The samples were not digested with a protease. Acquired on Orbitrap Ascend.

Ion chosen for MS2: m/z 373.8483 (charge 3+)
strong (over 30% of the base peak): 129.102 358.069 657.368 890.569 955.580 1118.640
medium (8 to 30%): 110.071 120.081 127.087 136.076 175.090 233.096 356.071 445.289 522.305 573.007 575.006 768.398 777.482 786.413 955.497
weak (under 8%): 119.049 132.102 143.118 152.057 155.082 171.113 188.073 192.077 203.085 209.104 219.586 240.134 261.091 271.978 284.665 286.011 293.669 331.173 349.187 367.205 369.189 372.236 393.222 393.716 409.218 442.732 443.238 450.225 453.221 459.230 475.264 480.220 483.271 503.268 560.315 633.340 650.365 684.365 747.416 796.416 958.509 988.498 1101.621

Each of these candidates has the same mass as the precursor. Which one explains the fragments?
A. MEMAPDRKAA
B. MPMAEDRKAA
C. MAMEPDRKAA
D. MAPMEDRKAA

Candidate C. Tally of matched b and y ions: 6 for A, 4 for B, 9 for C and 6 for D.

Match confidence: 99%
Labelled peaks:
mz,ion
657.368,y6
175.090,a2
768.398,y7-H2O
786.413,y7
445.289,y4
203.085,b2
988.498,y9
459.230,y8(2+)
450.225,y8-H2O(2+)
560.315,y5
393.716,y7(2+)
369.189,int(PDR)
480.220,b8(2+)